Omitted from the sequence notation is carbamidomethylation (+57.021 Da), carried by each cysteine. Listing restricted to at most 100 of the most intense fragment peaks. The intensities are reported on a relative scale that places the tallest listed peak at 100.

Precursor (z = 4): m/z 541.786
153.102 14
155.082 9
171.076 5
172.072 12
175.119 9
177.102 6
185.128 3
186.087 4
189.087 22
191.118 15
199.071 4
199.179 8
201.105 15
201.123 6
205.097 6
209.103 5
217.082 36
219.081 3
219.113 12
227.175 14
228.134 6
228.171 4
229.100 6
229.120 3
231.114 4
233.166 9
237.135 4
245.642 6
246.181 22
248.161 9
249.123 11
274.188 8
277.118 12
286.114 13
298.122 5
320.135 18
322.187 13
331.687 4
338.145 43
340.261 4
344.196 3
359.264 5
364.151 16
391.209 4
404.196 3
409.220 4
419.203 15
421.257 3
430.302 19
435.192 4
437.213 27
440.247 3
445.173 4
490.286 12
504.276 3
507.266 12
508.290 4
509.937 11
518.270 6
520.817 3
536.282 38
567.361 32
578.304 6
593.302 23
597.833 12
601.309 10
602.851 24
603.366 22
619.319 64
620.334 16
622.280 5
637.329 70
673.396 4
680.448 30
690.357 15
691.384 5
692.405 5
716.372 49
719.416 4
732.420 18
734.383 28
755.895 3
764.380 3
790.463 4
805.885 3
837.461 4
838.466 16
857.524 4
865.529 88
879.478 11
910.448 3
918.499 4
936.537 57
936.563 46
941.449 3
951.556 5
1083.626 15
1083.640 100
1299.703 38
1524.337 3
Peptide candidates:
  EAHVVTPMSEFAGQIHAIVK | very strong
Theoretical neutral mass: 2163.1147 Da | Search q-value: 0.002 | From protein: Vitellogenin (NEMVEDRAFT_v1g205229, A7S177) | Position in protein: 315-334 | Protein's organism: Nematostella vectensis | Measured neutral mass: 2163.115 Da | Order taken from the database: E1-H3, S9-E10, G13-Q14, V19-K20
Assigned peaks: y2 = 246.181, y3 = 359.264, y4 = 430.302, y5 = 567.361, y6 = 680.448, y8 = 865.529, y9 = 936.563, y10 = 1083.626, y12 = 1299.703, y14 3+ = 509.937, b3 = 338.145, b4 = 437.213, b4 2+ = 219.113, b5 = 536.282, b6 = 637.329, b7 = 734.383, y2-H2O = 228.171, y11-H2O 2+ = 597.833, y14-NH3 2+ = 755.895, b3-H2O = 320.135, b4-H2O = 419.203, b5-H2O = 518.270, b6-H2O = 619.319, b7-H2O = 716.372, a4 = 409.220, a5 = 508.290, int(AI) = 185.128, int(GQ) = 186.087, int(SE-CO) = 189.087, int(SE-H2O) = 199.071, int(PM-CO) = 201.105, int(VT) = 201.123, int(AH) = 209.103, int(SE) = 217.082, int(MS) = 219.081, int(PM) = 229.100, int(HV) = 237.135, int(EF-CO) = 249.123, int(EF) = 277.118, int(IHA) = 322.187, int(SEF) = 364.151, int(HAIV) = 421.257, int(PMSE) = 445.173

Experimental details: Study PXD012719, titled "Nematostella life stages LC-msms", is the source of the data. The analysed material came from Nematostella vectensis. Enzymatic digestion was performed using trypsin. The peptides were measured on Q Exactive. The peak lists were processed by MaxQuant, which moves fragments of known charge to their 1+ m/z.